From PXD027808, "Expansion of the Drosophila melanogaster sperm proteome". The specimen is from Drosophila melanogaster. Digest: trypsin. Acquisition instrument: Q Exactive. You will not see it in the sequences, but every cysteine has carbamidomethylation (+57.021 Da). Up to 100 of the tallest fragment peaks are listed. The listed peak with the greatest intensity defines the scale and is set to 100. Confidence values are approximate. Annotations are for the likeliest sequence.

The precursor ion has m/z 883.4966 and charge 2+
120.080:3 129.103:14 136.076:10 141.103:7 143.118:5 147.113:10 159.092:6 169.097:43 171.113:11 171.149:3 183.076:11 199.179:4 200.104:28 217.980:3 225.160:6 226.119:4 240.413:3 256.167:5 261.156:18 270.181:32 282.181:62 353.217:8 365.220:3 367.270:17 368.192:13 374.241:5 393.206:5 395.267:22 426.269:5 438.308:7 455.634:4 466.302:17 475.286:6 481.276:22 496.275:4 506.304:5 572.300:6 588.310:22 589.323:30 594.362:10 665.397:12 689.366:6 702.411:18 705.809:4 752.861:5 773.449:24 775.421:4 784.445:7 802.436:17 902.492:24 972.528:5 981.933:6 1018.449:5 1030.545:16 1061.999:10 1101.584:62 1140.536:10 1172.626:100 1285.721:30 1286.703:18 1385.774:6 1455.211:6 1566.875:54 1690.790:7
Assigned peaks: y1-H2O at 129.10 | PA-CO internal at 141.10 | y1 at 147.11 | PA internal at 169.10 | b2-NH3 at 183.08 | b2 at 200.10 | QP internal at 226.12 | IAA internal at 256.17 | y2 at 261.16 | PAL internal at 282.18 | b4 at 368.19 | y3 at 374.24 | PALI internal at 395.27 | PALIA internal at 466.30 | y4 at 475.29 | b5 at 481.28 | y5-NH3 at 572.30 | y5 at 589.32 | b6 at 594.36 | b7 at 665.40 | y6 at 702.41 | y7 at 773.45 | y15-NH3(2+) at 775.42 | y8 at 902.49 | y9 at 1030.55 | y10 at 1101.58 | y11 at 1172.63 | y12 at 1285.72 | y15 at 1566.88
Peptide: AQPALIAAQEALNTLNK (99%)
Chemical formula: C77H132N22O25; Error: +3.0 ppm; Intensity explained: 71%; Cleavages seen: 14 of 16; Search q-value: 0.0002; From protein: Male fertility factor kl5 (kl-5, Q5LJN5); Position in protein: 3225-3241; Measured neutral mass: 1764.979 Da